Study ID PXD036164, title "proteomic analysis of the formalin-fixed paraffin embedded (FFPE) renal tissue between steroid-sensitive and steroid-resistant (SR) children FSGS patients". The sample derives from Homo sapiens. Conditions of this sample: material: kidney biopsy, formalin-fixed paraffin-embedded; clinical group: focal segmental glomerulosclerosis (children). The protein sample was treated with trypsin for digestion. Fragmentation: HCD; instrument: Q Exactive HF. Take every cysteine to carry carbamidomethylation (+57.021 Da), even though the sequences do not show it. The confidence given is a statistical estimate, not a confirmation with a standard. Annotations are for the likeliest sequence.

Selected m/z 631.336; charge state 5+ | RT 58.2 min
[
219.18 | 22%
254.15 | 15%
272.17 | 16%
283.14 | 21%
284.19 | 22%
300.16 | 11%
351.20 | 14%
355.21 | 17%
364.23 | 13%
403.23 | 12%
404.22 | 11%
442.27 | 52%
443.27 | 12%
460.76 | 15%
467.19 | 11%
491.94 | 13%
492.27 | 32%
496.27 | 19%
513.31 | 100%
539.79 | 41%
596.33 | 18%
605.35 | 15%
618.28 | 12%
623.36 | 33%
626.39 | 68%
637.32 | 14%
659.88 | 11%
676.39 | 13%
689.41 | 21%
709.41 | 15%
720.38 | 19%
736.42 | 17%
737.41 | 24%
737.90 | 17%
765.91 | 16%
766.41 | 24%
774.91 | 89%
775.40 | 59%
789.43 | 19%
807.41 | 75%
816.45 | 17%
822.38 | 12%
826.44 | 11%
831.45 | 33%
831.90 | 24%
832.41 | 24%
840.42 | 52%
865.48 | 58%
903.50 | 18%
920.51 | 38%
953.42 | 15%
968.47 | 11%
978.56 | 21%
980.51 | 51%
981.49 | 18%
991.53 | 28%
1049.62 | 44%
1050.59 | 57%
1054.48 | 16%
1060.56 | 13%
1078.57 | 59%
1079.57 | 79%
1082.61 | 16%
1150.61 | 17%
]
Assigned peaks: none made
Assignment: no confident match